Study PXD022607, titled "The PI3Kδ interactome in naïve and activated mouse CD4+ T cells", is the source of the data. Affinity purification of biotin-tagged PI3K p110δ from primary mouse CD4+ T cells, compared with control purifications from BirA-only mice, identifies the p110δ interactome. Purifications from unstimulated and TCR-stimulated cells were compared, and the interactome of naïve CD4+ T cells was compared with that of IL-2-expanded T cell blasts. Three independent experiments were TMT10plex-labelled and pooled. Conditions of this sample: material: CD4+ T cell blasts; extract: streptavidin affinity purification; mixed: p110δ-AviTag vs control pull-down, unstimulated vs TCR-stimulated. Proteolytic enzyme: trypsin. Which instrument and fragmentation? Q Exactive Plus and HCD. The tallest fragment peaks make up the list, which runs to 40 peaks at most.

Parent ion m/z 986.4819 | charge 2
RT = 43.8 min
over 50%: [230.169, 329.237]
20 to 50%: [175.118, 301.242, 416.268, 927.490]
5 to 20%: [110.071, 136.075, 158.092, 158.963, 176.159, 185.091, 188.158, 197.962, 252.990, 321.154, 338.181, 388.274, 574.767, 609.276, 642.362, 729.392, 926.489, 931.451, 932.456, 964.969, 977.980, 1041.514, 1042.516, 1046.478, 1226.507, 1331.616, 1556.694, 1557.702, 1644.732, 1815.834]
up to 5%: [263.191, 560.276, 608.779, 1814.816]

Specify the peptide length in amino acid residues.
The peptide has 16 residues.

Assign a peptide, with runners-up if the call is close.
[TMT6plex]-VSPESSDDTSTTVVYR
P(correct): 0.99
Other candidates: none

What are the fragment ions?
175.118,y1
338.181,y2
926.489,y8
1041.514,y9
1556.694,y14
329.237,b1
416.268,b2
642.362,b4
729.392,b5
931.451,b7
1046.478,b8
158.092,y1-17
321.154,y2-17
301.242,a1
388.274,a2
185.091,int SP
136.075,imm(Y)
230.169,cleaved tag
927.490,y8 iso1
932.456,b7 iso1
1042.516,y9 iso1

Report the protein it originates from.
Isoform 2 of Glutaminase kidney isoform, mitochondrial (Gls, D3Z7P3-2), residues 580 to 595.

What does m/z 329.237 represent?
The signal at m/z 329.237 is annotated b1: the first residue (V), charge 1+.

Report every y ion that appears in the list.
y1, y2, y8, y9 and y14.

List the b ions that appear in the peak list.
b1, b2, b4, b5, b7 and b8.